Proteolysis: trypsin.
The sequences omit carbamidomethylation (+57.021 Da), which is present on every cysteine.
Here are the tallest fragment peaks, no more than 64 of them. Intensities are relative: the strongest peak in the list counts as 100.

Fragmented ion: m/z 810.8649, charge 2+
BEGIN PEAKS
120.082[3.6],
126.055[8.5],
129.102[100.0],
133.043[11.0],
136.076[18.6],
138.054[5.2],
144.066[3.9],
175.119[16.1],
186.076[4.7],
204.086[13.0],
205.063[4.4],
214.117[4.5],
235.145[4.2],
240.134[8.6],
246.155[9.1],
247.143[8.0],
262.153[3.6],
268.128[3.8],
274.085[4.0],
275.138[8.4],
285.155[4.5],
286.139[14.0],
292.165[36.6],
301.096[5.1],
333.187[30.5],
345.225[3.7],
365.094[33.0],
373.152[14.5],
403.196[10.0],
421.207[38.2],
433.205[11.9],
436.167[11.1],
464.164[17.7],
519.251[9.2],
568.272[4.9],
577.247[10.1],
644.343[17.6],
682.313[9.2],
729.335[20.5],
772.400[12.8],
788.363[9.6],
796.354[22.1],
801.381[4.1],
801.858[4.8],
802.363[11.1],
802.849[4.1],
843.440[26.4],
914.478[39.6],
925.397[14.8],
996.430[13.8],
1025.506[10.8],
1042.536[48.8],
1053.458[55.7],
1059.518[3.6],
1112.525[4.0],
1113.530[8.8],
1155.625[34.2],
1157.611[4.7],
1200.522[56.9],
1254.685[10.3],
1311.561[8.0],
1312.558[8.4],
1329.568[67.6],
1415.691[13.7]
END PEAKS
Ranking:
1) YKEFGAENYADASR - 99%
Elemental formula: C71H101N19O25 | Calculated monoisotopic mass: 1619.7216 Da | Share of listed intensity explained: 44% | Bonds covered: 12 of 13 | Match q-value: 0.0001 | Stretches of unproven order: A10-D11
Fragment assignments:
* 120.082 = F immonium
* 136.076 = Y immonium
* 175.119 = y1
* 262.153 = y2
* 275.138 = b2-NH3
* 292.165 = b2
* 333.187 = y3
* 403.196 = b3-H2O
* 421.207 = b3
* 519.251 = y5
* 568.272 = b4
* 682.313 = y6
* 729.335 = y13 2+
* 796.354 = y7
* 801.858 = parent-H2O 2+
* 925.397 = y8
* 996.430 = y9
* 1053.458 = y10
* 1200.522 = y11
* 1311.561 = y12-H2O
* 1312.558 = y12-H2O 13C
* 1329.568 = y12
Another precursor seems to contribute: M[Oxidation]GCVIQAAQGQNVAR [z=2] - b2 205.063, y2 246.155, y3 345.225, b3 365.094, b4 464.164, b5 577.247, y6 644.343, y7 772.400, y8 843.440, y9 914.478, y10 1042.536, y11 1155.625, y12 1254.685